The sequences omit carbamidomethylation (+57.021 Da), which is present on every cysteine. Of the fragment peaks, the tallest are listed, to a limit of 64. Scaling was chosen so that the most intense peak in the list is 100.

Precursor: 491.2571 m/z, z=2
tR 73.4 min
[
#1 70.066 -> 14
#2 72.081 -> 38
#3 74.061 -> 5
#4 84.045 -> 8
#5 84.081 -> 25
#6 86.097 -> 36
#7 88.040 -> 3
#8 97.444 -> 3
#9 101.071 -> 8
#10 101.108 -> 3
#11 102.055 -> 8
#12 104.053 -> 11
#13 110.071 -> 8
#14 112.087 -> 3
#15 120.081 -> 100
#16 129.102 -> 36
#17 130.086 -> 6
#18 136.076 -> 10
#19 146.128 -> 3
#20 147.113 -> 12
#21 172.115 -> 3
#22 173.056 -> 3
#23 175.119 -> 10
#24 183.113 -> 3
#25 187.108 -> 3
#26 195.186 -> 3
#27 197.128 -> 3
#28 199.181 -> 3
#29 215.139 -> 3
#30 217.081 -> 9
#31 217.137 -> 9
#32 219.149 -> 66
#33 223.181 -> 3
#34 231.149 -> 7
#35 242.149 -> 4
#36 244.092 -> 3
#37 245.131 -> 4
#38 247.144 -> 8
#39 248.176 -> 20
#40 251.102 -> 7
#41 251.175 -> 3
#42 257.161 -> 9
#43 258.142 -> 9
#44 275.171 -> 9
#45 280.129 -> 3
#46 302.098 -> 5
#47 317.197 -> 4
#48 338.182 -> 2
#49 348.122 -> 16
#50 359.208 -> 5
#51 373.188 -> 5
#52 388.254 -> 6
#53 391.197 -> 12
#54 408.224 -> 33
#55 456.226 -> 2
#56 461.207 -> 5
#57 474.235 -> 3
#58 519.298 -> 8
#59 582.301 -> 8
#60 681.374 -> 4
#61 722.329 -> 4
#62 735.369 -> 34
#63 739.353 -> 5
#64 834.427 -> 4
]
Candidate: FVSEMLQK
Confidence in the match: high
Modified residues: none; Precursor error: -0.5 ppm; Matched intensity: 69%; Backbone bonds with an ion: 5 of 7; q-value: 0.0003; Measured neutral mass: 980.500 Da; Order not shown by the fragments: F1-V2, S3-E4
Labelled peaks: 147.113 y1; 275.171 y2; 388.254 y3; 519.298 y4; 735.369 y6; 247.144 b2; 129.102 y1-H2O; 130.086 y1-NH3; 257.161 y2-H2O; 258.142 y2-NH3; 219.149 a2; 187.108 internal VS; 217.081 internal SE; 217.137 internal ML-CO; 242.149 internal LQ; 245.131 internal ML; 348.122 internal SEM; 373.188 internal MLQ; 461.207 internal SEML; 72.081 immonium V; 84.045 immonium E-H2O; 84.081 immonium K-NH3; 86.097 immonium L/I; 101.071 immonium Q; 101.108 immonium K; 102.055 immonium E; 104.053 immonium M; 120.081 immonium F

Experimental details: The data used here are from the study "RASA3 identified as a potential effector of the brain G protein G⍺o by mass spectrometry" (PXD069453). This one is from Mus musculus. Sample conditions: material: whole brain lysate immunoprecipitate; treatment: anti-Gαo IP, GTPγS; dose: 100 µM nucleotide; extract: gel plug in-gel tryptic digest. The enzyme used for digestion was trypsin. The instrument in this experiment was Q Exactive Plus; ions were fragmented by HCD.